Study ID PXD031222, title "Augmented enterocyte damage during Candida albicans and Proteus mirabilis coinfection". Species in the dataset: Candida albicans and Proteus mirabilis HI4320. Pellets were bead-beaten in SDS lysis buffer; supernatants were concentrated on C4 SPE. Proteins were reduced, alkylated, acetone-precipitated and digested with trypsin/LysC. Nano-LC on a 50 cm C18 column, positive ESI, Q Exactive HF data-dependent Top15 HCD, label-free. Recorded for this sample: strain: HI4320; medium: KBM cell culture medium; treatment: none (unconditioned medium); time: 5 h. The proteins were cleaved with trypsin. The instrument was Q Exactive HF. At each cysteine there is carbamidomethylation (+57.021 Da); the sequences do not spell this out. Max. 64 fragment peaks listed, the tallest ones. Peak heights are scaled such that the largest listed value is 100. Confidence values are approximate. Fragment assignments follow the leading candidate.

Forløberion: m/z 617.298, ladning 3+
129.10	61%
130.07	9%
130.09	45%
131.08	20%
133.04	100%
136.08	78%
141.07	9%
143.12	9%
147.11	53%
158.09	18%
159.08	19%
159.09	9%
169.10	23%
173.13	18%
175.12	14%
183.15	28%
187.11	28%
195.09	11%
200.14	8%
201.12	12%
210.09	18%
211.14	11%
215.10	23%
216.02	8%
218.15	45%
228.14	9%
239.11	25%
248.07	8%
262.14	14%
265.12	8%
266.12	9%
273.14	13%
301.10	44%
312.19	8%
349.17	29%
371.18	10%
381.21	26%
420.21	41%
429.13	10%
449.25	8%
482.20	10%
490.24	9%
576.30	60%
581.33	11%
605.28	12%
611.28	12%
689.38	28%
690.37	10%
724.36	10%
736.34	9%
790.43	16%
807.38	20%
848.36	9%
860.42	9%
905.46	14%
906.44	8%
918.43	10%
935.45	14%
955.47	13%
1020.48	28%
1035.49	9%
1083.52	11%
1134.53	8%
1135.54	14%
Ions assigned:
y1 +K: 147.11
y2 +A: 218.15
y3 +Y: 381.21
y5 +SL: 581.33
y9: 955.47
y10 +Q: 1083.52
b2 +AS: 159.08
y1-H2O: 129.10
y1-NH3: 130.09
y2-H2O: 200.14
y2-NH3: 201.12
b2-H2O: 141.07
b3-H2O: 301.10
a2: 131.08
PIT internal: 312.19
CPI internal: 371.18
PITH internal: 449.25
THQD internal: 482.20
immonium C(cam): 133.04
immonium Y: 136.08
Sequence: ASCPITHQDTSASLYAK - 90%
Chemical formula: C78H124N22O28S | Theoretical neutral mass: 1848.8676 Da | Intensity explained: 46% | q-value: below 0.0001 | Protein: Methionyl-tRNA formyltransferase (fmt, B4F1L6) | Order not shown by the fragments: A1-S2, C3-H7, D9-A12, S13-L14
Probably co-isolated: VDNDTLGVASDK/2 at m/z 617.30, with b2 215.10, y2 262.14, y3 349.17, y4 420.21, y6 576.30, y7 689.38, y8 790.43, y9 905.46, y11 1134.53